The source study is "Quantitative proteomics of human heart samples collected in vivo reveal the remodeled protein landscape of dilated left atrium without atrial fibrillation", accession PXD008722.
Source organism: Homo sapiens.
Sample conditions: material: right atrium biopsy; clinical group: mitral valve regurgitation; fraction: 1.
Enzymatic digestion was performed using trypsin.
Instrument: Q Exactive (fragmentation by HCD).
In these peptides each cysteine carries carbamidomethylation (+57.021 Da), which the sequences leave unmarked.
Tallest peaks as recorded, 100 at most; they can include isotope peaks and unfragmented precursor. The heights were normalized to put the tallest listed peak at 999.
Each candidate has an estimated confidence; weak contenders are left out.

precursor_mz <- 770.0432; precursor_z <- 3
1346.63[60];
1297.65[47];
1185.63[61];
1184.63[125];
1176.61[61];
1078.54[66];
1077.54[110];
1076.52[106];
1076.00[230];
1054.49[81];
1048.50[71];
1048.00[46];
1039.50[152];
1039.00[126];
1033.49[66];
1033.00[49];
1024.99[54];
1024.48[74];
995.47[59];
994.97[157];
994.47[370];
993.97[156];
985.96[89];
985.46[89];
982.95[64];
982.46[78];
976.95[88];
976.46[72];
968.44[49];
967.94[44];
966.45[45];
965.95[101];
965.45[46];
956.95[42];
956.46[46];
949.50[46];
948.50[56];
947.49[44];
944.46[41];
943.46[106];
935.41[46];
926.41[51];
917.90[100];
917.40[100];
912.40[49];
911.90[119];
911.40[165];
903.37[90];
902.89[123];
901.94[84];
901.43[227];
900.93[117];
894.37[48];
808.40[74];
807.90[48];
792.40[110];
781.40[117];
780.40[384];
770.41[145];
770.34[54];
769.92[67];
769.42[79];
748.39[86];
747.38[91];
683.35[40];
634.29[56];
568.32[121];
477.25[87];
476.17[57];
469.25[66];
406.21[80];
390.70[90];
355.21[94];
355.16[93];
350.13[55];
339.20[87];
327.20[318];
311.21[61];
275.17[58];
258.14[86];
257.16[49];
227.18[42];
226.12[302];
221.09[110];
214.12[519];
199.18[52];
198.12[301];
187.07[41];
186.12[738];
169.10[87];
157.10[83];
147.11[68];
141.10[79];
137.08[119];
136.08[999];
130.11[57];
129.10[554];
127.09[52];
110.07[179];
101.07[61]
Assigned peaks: none
ID: no peptide assigned
Measured neutral mass: 2307.108 Da